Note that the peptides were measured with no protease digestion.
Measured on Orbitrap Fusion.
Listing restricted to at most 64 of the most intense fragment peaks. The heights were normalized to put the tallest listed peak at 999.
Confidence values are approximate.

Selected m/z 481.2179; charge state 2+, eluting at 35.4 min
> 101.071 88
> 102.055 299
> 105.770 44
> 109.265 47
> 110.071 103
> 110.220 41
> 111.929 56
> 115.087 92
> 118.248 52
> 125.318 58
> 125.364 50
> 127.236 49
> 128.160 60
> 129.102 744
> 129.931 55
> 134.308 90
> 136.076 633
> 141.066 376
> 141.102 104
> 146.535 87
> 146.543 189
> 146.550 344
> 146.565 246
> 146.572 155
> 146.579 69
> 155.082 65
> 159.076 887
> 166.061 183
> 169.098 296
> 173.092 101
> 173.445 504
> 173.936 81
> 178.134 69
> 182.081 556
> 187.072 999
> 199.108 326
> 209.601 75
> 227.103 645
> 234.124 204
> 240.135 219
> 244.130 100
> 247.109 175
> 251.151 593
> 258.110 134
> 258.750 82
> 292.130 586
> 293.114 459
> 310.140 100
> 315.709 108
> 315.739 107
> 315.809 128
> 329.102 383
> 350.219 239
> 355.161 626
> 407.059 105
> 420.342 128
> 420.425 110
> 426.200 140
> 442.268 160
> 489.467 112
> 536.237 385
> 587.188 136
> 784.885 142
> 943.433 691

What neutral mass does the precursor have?
By the relation M = (m/z − 1.00728) × 2, M is 960.421 Da.

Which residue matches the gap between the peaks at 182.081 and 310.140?
The gap comes to 128.059. The residue that fits is glutamine (Q), residue mass 128.059.

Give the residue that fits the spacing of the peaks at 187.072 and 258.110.
The gap amounts to 71.038; the matching residue is alanine (A) at residue mass 71.037.

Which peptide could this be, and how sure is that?
GEAPAPEQY
Match confidence: confident

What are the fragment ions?
101.071 is imm. Q, 102.055 is imm. E, 136.076 is imm. Y, 159.076 is a2, 182.081 is y1, 187.072 is b2, 240.135 is int APA, 258.110 is b3, 292.130 is y2-H2O, 293.114 is y2-NH3, 310.140 is y2, 355.161 is b4, 426.200 is b5, 536.237 is y4

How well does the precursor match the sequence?
m/z (calc) = 481.2167; error = +2.5 ppm.

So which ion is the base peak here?
Ion b2 is the peak at m/z 187.072: the first 2 residues (GE), charge 1+.

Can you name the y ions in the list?
y1, y2 and y4.